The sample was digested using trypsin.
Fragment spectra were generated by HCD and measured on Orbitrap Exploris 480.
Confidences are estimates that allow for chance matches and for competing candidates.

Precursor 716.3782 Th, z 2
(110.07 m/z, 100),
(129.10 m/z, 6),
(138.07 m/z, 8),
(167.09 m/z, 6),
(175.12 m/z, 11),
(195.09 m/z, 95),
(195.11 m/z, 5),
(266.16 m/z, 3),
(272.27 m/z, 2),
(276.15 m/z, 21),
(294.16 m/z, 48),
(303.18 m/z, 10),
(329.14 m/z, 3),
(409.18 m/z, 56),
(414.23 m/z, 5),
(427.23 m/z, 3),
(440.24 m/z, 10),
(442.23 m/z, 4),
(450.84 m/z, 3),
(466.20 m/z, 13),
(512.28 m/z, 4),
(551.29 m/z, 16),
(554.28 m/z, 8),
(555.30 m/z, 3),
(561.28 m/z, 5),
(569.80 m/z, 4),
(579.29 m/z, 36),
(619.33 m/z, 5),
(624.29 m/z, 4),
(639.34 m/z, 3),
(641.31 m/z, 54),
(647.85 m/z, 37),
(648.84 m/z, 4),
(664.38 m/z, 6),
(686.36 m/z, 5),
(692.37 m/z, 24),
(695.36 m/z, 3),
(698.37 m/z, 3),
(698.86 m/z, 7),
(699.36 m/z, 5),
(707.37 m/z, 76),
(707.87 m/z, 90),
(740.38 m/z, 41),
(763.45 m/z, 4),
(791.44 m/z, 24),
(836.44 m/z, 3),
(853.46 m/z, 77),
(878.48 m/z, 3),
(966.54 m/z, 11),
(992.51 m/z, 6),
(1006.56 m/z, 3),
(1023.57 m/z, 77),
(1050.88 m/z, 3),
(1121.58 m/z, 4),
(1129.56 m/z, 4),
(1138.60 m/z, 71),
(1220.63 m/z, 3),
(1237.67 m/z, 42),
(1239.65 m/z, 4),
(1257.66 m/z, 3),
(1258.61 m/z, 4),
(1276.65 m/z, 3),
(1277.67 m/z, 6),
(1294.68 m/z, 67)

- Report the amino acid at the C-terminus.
  R = arginine.

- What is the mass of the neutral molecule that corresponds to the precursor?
  Using (m/z − 1.00728) × 2, the mass is 1430.742 Da.

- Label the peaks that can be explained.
  m/z 175.12: y1
m/z 303.18: y3
m/z 440.24: y4
m/z 554.28: y5
m/z 641.31: y6
m/z 740.38: y7
m/z 853.46: y8
m/z 427.23: y8++
m/z 966.54: y9
m/z 1023.57: y10
m/z 512.28: y10++
m/z 1138.60: y11
m/z 569.80: y11++
m/z 1237.67: y12
m/z 619.33: y12++
m/z 1294.68: y13
m/z 647.85: y13++
m/z 195.09: b2
m/z 294.16: b3
m/z 409.18: b4
m/z 466.20: b5
m/z 579.29: b6
m/z 692.37: b7
m/z 791.44: b8
m/z 878.48: b9
m/z 992.51: b10
m/z 624.29: y6-NH3
m/z 836.44: y8-NH3
m/z 1121.58: y11-NH3
m/z 1220.63: y12-NH3
m/z 639.34: y13-NH3++
m/z 276.15: b3-H2O
m/z 561.28: b6-H2O
m/z 167.09: a2
m/z 266.16: a3
m/z 551.29: a6
m/z 664.38: a7
m/z 763.45: a8
m/z 707.37: prec-H2O++
m/z 707.87: prec-NH3++
m/z 329.14: int. GVDG
m/z 414.23: int. LVSN
m/z 110.07: imm H

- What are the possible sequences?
  HGVDGILVSNHGAR
Match probability: 0.99

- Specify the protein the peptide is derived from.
  2-Hydroxyacid oxidase 1 (Hao1, B0BNF9), residues 250 to 263.

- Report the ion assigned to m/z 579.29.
  The peak at m/z 579.29 comes from b6, that is, the first 6 residues (HGVDGI), charge 1+.

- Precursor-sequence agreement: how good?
  Against the calculated m/z of 716.3762, the error is +2.8 ppm.

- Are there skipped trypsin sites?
  No missed cleavages.